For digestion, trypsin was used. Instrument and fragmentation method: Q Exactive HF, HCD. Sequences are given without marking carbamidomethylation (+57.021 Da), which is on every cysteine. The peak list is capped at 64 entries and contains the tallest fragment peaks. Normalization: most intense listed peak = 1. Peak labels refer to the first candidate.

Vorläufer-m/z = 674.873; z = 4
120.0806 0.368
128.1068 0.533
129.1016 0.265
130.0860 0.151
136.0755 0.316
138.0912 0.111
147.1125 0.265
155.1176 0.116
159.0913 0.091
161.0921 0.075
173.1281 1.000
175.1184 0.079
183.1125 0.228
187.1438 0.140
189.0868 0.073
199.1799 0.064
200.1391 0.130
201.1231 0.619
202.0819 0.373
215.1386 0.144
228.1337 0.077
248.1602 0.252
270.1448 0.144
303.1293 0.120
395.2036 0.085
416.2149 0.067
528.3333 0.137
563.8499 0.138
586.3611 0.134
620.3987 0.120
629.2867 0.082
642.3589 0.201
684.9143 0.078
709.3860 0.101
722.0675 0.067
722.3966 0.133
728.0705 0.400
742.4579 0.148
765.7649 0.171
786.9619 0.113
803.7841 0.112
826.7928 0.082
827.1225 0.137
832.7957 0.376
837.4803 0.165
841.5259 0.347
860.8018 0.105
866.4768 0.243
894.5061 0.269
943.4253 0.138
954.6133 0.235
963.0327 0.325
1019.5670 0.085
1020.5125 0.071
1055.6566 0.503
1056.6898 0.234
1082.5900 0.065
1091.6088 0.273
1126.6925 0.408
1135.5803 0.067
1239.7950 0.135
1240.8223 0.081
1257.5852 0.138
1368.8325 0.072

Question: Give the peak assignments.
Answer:
147.1125,y1
248.1602,y2
586.3611,y5
742.4579,y6
841.5259,y7
954.6133,y8
1055.6566,y9
528.3333,y9^2
1126.6925,y10
563.8499,y10^2
1239.7950,y11
620.3987,y11^2
1368.8325,y12
684.9143,y12^2
786.9619,y14^2
837.4803,y15^2
894.5061,y16^2
963.0327,y17^2
642.3589,y17^3
1019.5670,y18^2
1091.6088,y20^2
728.0705,y20^3
765.7649,y21^3
803.7841,y22^3
832.7957,y23^3
866.4768,y24^3
201.1231,b2
129.1016,y1-H2O
130.0860,y1-NH3
1082.5900,y20-H2O^2
183.1125,b2-H2O
270.1448,b3-H2O
173.1281,a2
161.0921,int TS-CO
187.1438,int TI-CO
189.0868,int TS
200.1391,int NI-CO
202.0819,int SN
215.1386,int TI
228.1337,int NI
303.1293,int TSN
395.2036,int GSLH
416.2149,int TSNI
120.0806,imm. F

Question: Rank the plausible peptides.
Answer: VTSNIGSLHNTGFELATIVRPIQTK
Chance of being right: 0.99
Next best: none

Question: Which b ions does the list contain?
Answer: b2.

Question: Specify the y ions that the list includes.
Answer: y1, y2, y5, y6, y7, y8, y9, y10, y11, y12, y14, y15, y16, y17, y18, y20, y21, y22, y23 and y24.

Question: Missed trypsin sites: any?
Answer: Missed sites: 0.